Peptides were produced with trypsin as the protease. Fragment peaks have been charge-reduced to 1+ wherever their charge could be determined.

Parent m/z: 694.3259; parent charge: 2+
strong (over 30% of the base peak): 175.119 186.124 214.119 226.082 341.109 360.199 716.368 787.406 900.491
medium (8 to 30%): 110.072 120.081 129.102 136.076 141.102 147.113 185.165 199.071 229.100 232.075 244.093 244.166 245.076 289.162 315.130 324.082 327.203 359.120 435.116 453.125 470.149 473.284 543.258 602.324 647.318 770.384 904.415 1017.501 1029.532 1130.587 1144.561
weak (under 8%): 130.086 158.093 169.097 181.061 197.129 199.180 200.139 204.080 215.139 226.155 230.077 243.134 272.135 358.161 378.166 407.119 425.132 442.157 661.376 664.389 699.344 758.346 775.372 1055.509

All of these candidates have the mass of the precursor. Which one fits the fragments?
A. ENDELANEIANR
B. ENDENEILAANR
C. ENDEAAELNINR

Candidate A. Match counts for b and y ions: 12 for A, 8 for B and 7 for C.

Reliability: 0.99
Interpreted peaks:
y1-NH3	158.093
y1	175.119
internal EL-CO	215.139
b2-H2O	226.082
internal ND	230.077
internal EL	243.134
b2	244.093
internal DE	245.076
y2-NH3	272.135
y2	289.162
internal ANE	315.130
b3-H2O	341.109
internal DEL	358.161
b3	359.120
y3	360.199
b4-H2O	470.149
y4	473.284
y5	602.324
y6-NH3	699.344
y6	716.368
y7-NH3	770.384
y7	787.406
y8	900.491
y9	1029.532
y10	1144.561